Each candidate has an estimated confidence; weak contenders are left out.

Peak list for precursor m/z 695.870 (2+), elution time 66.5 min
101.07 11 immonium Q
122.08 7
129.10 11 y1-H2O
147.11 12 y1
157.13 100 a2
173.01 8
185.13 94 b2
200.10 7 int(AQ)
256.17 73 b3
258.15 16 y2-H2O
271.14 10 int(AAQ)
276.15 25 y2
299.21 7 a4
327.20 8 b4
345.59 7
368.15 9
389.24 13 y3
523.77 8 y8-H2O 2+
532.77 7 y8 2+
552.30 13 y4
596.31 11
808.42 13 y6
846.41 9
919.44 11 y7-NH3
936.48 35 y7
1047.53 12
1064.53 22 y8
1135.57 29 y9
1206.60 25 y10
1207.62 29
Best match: ALAAQQQQYIEK [almost certain]
Mods: none; Formula: C61H99N17O20; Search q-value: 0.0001; From protein: Dihydrolipoamide s-acetyltransferase (LAT1_2, B8BTR7); Location: 307-318; Observed mass: 1389.725 Da; Order not fixed by the main ion series: A1-L2

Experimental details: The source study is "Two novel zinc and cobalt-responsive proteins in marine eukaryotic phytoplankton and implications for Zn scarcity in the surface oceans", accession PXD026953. Log-phase biomass pooled from duplicate cultures; SDS/HEPES lysis, DTT/iodoacetamide, magnetic bead (SP3-like) cleanup, overnight trypsin digestion; reverse-phase LC-MS/MS on a Q Exactive, technical triplicate injections, spectral counting. Conditions of this sample: organism: Thalassiosira pseudonana; strain: CCMP1335; material: whole cells; treatment: zinc added (no cobalt); time: log phase; medium: EDTA-buffered trace metal seawater medium. The digest was prepared with trypsin. Data acquired on Q Exactive.